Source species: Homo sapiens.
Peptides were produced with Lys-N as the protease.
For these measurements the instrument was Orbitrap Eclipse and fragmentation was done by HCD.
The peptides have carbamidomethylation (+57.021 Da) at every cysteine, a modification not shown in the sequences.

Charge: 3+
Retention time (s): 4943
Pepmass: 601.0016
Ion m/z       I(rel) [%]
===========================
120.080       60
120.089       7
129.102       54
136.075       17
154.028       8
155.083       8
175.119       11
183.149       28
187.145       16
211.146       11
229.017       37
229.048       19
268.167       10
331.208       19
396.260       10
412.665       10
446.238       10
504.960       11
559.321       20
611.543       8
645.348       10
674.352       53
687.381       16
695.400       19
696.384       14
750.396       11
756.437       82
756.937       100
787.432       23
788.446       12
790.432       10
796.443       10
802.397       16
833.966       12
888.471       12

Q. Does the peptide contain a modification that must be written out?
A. Modifications to report: none.

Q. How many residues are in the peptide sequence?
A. Residue count: 17.

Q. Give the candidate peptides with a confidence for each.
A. KPGLPTTFATLDIDGVR (confidence 99%)

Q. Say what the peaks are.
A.
120.080,immonium F
175.119,y1
268.167,int PGL
331.208,y3
396.260,b4
446.238,y4
559.321,y5
674.352,y6
695.400,b7
787.432,y7
888.471,y8

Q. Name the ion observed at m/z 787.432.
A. For m/z 787.432, the assignment is y7: the last 7 residues (LDIDGVR), charge 1+.

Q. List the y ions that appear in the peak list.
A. y1, y3, y4, y5, y6, y7 and y8.

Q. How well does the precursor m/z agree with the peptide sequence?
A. That is an error of +2.7 ppm, since the calculated m/z is 601.0000.

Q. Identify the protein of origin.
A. Gephyrin (GPHN, Q9NQX3), residues 602 to 618.